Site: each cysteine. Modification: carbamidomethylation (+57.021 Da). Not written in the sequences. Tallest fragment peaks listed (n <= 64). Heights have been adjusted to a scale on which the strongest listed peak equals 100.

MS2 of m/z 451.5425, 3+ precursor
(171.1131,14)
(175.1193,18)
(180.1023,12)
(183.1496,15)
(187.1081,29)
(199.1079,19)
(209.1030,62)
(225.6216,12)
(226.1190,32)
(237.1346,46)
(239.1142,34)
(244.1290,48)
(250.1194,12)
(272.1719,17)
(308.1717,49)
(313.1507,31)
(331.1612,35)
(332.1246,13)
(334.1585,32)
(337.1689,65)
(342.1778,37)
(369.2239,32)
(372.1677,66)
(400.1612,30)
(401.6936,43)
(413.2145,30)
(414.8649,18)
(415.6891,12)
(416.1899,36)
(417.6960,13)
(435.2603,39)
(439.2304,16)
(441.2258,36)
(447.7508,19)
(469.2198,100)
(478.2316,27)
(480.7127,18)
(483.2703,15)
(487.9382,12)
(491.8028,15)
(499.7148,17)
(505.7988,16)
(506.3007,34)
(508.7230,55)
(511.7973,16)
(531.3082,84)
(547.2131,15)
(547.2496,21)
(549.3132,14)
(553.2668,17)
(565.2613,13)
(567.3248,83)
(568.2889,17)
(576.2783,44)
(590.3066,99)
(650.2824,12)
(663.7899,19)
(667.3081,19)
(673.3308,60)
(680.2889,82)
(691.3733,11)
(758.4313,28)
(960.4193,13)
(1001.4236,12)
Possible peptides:
#1 KDSFSDPYAHVS (firm, 99%)
Formula: C60H85N15O21; Share of listed intensity explained: 39%; Cleavages seen: 8 of 11; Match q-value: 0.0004; Source protein: Myoferlin (Myof, Q69ZN7); Position in protein: 1143-1154; Taxon: Mus musculus; Order not fixed by the main ion series: K1-D2, H10-S12
Ion assignments: 342.1778 (y(3)), 413.2145 (y(4)), 576.2783 (y(5)), 673.3308 (y(6)), 337.1689 (y(6)++), 244.1290 (b(2)), 331.1612 (b(3)), 478.2316 (b(4)), 565.2613 (b(5)), 680.2889 (b(6)), 187.1081 (y(2)-H2O), 226.1190 (b(2)-H2O), 313.1507 (b(3)-H2O), 547.2496 (b(5)-H2O), 308.1717 (int. AHV), 372.1677 (int. YAH), 469.2198 (int. PYAH), 568.2889 (int. PYAHV)

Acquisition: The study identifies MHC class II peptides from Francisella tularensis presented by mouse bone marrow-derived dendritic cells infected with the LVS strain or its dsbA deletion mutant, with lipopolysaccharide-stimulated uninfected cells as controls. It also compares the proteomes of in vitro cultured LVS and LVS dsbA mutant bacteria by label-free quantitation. Digestion enzyme: none used. Acquisition was done on Q Exactive.